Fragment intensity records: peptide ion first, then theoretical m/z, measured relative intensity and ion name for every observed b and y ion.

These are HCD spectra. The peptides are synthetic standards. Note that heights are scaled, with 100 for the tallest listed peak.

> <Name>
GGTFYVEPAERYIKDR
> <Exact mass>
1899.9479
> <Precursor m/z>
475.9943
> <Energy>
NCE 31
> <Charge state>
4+
MZ	I	annotation
175.119	24.0	y1
216.098	4.0	b3
363.166	6.0	b4
383.212	18.0	y9 3+
418.241	2.0	y3
425.748	2.0	y6 2+
490.270	5.0	y7 2+
525.788	11.0	y8 2+
574.315	100.0	y9 2+
596.309	3.0	y14 3+
625.298	4.0	b6
638.836	21.0	y10 2+
688.370	15.0	y11 2+
694.388	2.0	y5
769.902	8.0	y12 2+
$$$$

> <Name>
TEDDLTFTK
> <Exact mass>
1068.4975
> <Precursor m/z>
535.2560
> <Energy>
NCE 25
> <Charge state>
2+
MZ	I	annotation
147.113	4.0	y1
231.098	64.0	b2
248.160	7.0	y2
346.124	7.0	b3
395.229	8.0	y3
461.151	4.0	b4
484.732	2.0	y8 2+
496.277	14.0	y4
574.235	2.0	b5
609.361	9.0	y5
675.283	1.0	b6
724.388	12.0	y6
839.415	100.0	y7
968.457	11.0	y8
$$$$

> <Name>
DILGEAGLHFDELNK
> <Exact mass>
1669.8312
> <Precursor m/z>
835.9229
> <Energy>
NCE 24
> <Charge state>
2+
MZ	I	annotation
147.113	12.0	y1
229.118	41.0	b2
261.156	22.0	y2
342.202	16.0	b3
374.240	12.0	y3
399.224	10.0	b4
503.282	17.0	y4
528.266	14.0	b5
536.775	2.0	y9 2+
572.293	10.0	y10 2+
599.304	9.0	b6
618.309	10.0	y5
636.815	5.0	y11 2+
649.307	3.0	b12 2+
656.325	12.0	b7
665.325	50.0	y12 2+
705.849	1.0	b13 2+
721.867	100.0	y13 2+
762.870	1.0	b14 2+
765.378	20.0	y6
769.409	11.0	b8
778.409	18.0	y14 2+
902.437	37.0	y7
906.468	13.0	b9
1015.521	9.0	y8
1053.536	6.0	b10
1072.542	38.0	y9
1143.579	32.0	y10
1168.563	13.0	b11
1272.622	8.0	y11
1297.606	12.0	b12
1329.643	33.0	y12
1410.690	16.0	b13
1442.727	10.0	y13
1524.733	10.0	b14
$$$$

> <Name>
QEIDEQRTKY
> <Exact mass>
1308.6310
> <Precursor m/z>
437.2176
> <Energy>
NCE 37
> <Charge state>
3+
MZ	I	annotation
182.081	100.0	y1
258.108	9.9	b2
284.166	1.1	y4 2+
310.176	14.3	y2
348.195	19.8	y5 2+
411.224	4.4	y3
412.717	16.5	y6 2+
470.230	42.8	y7 2+
500.738	11.0	b8 2+
526.772	6.6	y8 2+
564.786	12.1	b9 2+
567.325	16.5	y4
695.383	28.6	y5
824.426	18.7	y6
939.453	43.9	y7
$$$$

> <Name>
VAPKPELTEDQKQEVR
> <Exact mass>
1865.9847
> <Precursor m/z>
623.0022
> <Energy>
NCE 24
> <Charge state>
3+
MZ	I	annotation
171.113	2.0	b2
274.187	2.0	y2
394.225	2.0	y6 2+
623.325	100.0	y10 2+
736.373	11.0	y12 2+
797.410	2.0	b14 2+
848.947	6.0	y14 2+
$$$$

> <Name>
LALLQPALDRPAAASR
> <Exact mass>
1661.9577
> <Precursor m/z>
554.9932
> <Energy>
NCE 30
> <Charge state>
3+
MZ	I	annotation
175.119	4.0	y1
185.128	20.0	b2
298.213	15.0	b3
364.712	7.0	y7 2+
411.297	2.0	b4
422.225	3.0	y8 2+
514.286	4.0	y10 2+
562.812	100.0	y11 2+
572.315	2.0	y6
626.841	45.0	y12 2+
683.383	52.0	y13 2+
739.926	37.0	y14 2+
775.444	19.0	y15 2+
$$$$

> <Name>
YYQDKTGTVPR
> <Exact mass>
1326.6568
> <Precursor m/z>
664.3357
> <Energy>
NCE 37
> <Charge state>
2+
MZ	I	annotation
175.119	13.0	y1
272.172	40.0	y2
327.134	18.0	b2
371.240	10.0	y3
379.730	5.0	y7 2+
437.243	2.0	y8 2+
455.193	4.0	b3
472.288	8.0	y4
501.272	7.0	y9 2+
529.309	61.0	y5
570.219	3.0	b4
582.804	19.0	y10 2+
630.357	100.0	y6
758.452	71.0	y7
799.362	2.0	b6
873.479	81.0	y8
1001.537	58.0	y9
1164.601	7.0	y10
$$$$

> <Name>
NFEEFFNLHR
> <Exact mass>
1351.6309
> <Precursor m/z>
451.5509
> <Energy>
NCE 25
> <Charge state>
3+
MZ	I	annotation
156.593	4.7	y2 2+
175.119	40.6	y1
213.135	4.7	y3 2+
262.119	40.6	b2
270.156	14.1	y4 2+
312.178	75.0	y2
343.690	54.7	y5 2+
391.161	10.9	b3
417.224	100.0	y6 2+
425.262	50.0	y3
481.746	98.4	y7 2+
520.204	6.2	b4
539.305	96.9	y4
546.267	93.8	y8 2+
619.801	35.9	y9 2+
667.272	4.7	b5
686.373	67.2	y5
833.442	43.8	y6
962.484	10.9	y7
$$$$

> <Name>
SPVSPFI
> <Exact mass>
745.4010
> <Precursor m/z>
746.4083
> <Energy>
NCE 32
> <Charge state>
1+
MZ	I	annotation
185.092	30.0	b2
279.170	34.0	y2
284.160	35.0	b3
371.193	46.0	b4
376.223	100.0	y3
463.255	40.0	y4
468.245	4.0	b5
615.314	5.0	b6
659.376	3.0	y6
$$$$

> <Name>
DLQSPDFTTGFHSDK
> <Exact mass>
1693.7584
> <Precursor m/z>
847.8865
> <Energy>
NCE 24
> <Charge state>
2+
MZ	I	annotation
147.113	3.9	y1
229.118	25.5	b2
262.140	3.9	y2
349.172	11.8	y3
357.177	49.0	b3
444.209	43.1	b4
486.231	13.7	y4
626.286	27.4	y11 2+
633.299	3.9	y5
656.289	2.0	b6
669.802	33.3	y12 2+
690.321	9.8	y6
733.831	23.5	y13 2+
790.373	9.8	y14 2+
791.368	11.8	y7
803.357	3.9	b7
892.416	13.7	y8
904.405	2.0	b8
1039.484	11.8	y9
1154.511	7.8	y10
1209.542	2.0	b11
1251.564	100.0	y11
1338.596	54.9	y12
1346.601	3.9	b12
1466.655	3.9	y13
$$$$